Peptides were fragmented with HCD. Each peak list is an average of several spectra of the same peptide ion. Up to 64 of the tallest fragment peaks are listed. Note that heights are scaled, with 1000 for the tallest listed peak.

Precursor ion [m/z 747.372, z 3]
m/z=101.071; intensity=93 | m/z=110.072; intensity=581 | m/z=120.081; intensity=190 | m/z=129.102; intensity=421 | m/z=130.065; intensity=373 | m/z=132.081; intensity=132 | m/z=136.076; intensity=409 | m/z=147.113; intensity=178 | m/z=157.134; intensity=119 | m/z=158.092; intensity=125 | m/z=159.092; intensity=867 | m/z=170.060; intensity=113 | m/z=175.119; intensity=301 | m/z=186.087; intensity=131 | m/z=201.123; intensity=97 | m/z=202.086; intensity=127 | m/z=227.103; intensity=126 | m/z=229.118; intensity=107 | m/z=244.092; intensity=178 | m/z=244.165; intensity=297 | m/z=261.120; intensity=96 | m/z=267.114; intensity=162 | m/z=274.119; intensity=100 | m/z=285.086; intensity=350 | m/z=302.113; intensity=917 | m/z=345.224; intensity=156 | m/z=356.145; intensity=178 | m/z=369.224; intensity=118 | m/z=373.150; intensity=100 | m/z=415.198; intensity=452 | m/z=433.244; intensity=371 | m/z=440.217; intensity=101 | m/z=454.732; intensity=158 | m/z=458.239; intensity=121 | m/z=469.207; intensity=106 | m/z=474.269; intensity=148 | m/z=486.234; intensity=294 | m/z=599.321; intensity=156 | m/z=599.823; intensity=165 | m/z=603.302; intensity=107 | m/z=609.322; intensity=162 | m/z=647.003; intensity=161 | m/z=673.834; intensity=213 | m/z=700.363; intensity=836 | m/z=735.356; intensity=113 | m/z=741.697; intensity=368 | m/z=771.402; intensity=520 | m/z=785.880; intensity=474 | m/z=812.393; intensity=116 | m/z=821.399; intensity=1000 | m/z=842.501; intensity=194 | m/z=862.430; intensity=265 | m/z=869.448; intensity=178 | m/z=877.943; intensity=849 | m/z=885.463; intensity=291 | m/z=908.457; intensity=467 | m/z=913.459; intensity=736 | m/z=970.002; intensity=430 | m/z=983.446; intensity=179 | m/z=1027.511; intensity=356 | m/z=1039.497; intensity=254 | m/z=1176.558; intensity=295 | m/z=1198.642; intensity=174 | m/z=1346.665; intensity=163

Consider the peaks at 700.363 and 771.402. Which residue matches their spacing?
Observed 71.039, residue mass 71.037, matched to alanine (A).

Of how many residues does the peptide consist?
Length: 20 residues.

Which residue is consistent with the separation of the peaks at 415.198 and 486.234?
Spacing 71.036 -> alanine (A), residue mass 71.037.

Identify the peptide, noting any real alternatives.
WDLAIASHGIHMHAPEEGLR
Estimated confidence: near certain, 99%

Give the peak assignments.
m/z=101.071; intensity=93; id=? | m/z=110.072; intensity=581; id=immonium H | m/z=120.081; intensity=190; id=? | m/z=129.102; intensity=421; id=? | m/z=130.065; intensity=373; id=? | m/z=132.081; intensity=132; id=? | m/z=136.076; intensity=409; id=? | m/z=147.113; intensity=178; id=? | m/z=157.134; intensity=119; id=? | m/z=158.092; intensity=125; id=y1-NH3 | m/z=159.092; intensity=867; id=immonium W | m/z=170.060; intensity=113; id=? | m/z=175.119; intensity=301; id=y1 | m/z=186.087; intensity=131; id=? | m/z=201.123; intensity=97; id=internal DL-CO | m/z=202.086; intensity=127; id=? | m/z=227.103; intensity=126; id=internal PE | m/z=229.118; intensity=107; id=internal DL | m/z=244.092; intensity=178; id=? | m/z=244.165; intensity=297; id=? | m/z=261.120; intensity=96; id=? | m/z=267.114; intensity=162; id=? | m/z=274.119; intensity=100; id=a2 | m/z=285.086; intensity=350; id=? | m/z=302.113; intensity=917; id=b2 | m/z=345.224; intensity=156; id=y3 | m/z=356.145; intensity=178; id=internal PEE | m/z=369.224; intensity=118; id=? | m/z=373.150; intensity=100; id=? | m/z=415.198; intensity=452; id=b3 | m/z=433.244; intensity=371; id=? | m/z=440.217; intensity=101; id=? | m/z=454.732; intensity=158; id=y8²⁺ | m/z=458.239; intensity=121; id=a4 | m/z=469.207; intensity=106; id=? | m/z=474.269; intensity=148; id=y4 | m/z=486.234; intensity=294; id=b4 | m/z=599.321; intensity=156; id=b5 | m/z=599.823; intensity=165; id=? | m/z=603.302; intensity=107; id=? | m/z=609.322; intensity=162; id=? | m/z=647.003; intensity=161; id=y18³⁺ | m/z=673.834; intensity=213; id=y12²⁺ | m/z=700.363; intensity=836; id=y6 | m/z=735.356; intensity=113; id=b13²⁺ | m/z=741.697; intensity=368; id=p-NH3³⁺ | m/z=771.402; intensity=520; id=y7 | m/z=785.880; intensity=474; id=y14²⁺ | m/z=812.393; intensity=116; id=y15-H2O²⁺ | m/z=821.399; intensity=1000; id=y15²⁺ | m/z=842.501; intensity=194; id=? | m/z=862.430; intensity=265; id=? | m/z=869.448; intensity=178; id=? | m/z=877.943; intensity=849; id=y16²⁺ | m/z=885.463; intensity=291; id=? | m/z=908.457; intensity=467; id=y8 | m/z=913.459; intensity=736; id=y17²⁺ | m/z=970.002; intensity=430; id=y18²⁺ | m/z=983.446; intensity=179; id=? | m/z=1027.511; intensity=356; id=y19²⁺ | m/z=1039.497; intensity=254; id=y9 | m/z=1176.558; intensity=295; id=y10 | m/z=1198.642; intensity=174; id=? | m/z=1346.665; intensity=163; id=y12